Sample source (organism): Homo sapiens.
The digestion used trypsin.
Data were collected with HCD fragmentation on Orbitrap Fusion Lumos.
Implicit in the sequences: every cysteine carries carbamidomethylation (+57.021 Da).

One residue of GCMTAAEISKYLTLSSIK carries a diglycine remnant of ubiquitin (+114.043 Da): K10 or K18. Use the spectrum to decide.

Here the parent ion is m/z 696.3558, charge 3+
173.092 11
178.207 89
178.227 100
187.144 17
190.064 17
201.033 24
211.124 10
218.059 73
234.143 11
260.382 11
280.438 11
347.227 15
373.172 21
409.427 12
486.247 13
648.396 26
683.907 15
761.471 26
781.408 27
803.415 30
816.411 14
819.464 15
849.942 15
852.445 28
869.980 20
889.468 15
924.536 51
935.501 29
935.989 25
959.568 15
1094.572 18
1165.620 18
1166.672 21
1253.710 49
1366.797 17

The location is K10: GCMTAAEISK(gg)YLTLSSIK. Fits K10, not K18: y_6 at 648.396, y_7 at 761.471 and y_8 at 924.536.

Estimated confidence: 99%
Peak annotations:
int TA 173.092
a_2 190.064
b_2 218.059
y_3 347.227
int TAAE 373.172
y_6 648.396
y_11^2+ 683.907
y_7 761.471
y_14^2+ 819.464
y_15^2+ 869.980
y_8 924.536
y_16^2+ 935.501
y_9 1166.672
y_10 1253.710
y_11 1366.797